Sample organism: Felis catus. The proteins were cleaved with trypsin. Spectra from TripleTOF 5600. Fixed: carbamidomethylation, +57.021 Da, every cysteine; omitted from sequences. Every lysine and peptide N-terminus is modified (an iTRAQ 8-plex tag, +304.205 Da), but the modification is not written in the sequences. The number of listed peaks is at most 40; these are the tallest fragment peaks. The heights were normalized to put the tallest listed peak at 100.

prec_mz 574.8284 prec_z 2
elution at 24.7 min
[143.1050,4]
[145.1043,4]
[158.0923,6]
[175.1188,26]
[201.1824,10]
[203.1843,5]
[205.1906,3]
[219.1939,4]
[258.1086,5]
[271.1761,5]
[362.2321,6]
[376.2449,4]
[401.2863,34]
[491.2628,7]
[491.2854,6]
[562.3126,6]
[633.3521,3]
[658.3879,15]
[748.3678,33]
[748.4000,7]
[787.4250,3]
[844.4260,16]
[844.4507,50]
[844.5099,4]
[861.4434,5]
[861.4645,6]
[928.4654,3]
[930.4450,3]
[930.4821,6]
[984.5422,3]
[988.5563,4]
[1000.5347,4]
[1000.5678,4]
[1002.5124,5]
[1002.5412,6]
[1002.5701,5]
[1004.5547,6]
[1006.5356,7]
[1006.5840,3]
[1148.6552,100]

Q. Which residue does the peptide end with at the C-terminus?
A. Arginine (R)

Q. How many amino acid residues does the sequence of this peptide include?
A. Length: 8 residues.

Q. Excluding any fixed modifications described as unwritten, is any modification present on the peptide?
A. None.

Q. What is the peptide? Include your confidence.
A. GEAADLLR [almost certain]

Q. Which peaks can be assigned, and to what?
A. {"y1-NH3": 158.0923, "y1": 175.1188, "int. AAD": 258.1086, "y2-NH3": 271.1761, "b1": 362.2321, "y3": 401.2863, "b2": 491.2854, "b3": 562.3126, "b4": 633.3521, "y6": 658.3879, "b5": 748.3678, "y7": 787.4250, "b6": 861.4645, "prec": 1148.6552}

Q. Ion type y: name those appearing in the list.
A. y1, y3, y6 and y7.